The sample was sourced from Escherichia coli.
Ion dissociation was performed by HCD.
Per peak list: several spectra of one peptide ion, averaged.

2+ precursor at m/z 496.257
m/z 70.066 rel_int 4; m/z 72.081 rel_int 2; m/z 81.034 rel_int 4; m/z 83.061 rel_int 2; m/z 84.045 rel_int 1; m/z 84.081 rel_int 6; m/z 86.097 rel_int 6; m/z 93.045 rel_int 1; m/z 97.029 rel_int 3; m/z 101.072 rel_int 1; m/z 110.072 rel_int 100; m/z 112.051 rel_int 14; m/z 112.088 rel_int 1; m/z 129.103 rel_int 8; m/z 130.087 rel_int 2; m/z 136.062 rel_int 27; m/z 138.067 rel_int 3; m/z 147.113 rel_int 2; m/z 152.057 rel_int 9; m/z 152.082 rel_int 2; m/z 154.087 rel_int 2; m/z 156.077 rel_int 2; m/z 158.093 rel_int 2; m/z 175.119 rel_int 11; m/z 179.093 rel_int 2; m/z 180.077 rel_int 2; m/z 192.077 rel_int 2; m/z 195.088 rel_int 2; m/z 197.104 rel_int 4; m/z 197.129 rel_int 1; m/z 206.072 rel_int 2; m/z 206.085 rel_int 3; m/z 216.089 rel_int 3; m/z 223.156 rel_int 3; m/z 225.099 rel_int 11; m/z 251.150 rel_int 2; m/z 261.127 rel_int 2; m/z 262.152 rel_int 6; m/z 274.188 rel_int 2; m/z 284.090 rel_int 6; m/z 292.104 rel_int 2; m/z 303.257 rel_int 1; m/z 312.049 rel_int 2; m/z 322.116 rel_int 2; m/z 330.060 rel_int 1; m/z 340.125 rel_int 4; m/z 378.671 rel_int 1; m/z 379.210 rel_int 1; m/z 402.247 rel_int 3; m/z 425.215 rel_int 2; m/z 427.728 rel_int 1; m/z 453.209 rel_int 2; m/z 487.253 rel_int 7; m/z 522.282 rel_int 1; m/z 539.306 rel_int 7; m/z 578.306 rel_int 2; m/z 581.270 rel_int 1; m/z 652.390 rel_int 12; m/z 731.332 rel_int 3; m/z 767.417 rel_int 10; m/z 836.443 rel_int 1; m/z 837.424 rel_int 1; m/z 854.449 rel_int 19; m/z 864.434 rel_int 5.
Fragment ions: 110.072 (immonium H), 854.449 (y7), 652.390 (y5), 225.099 (b2), 175.119 (y1), 767.417 (y6), 487.253 (precursor-18(2+)), 539.306 (y4), 86.097 (immonium L/I), 197.104 (a2), 340.125 (b3), 402.247 (y3), 223.156 (internal LH-28), 274.188 (y2), 158.093 (y1-17), 72.081 (immonium V), 453.209 (b4), 425.215 (a4), 322.116 (b3-18), 251.150 (internal LH), 84.045 (immonium Q-17), 112.088 (immonium R-17), 101.072 (immonium Q), 837.424 (y7-17), 427.728 (y7(2+)), 836.443 (y7-18), 522.282 (y4-17), 379.210 (internal LHQ)
Candidate: HSDLHQVR
Probability correct: 99%
Molecular formula: C41H66N16O13
Protein: Aldehyde reductase YahK (yahK, P75691)
Position in protein: 41-48
Taxon: Escherichia coli
Order not shown by the fragments: none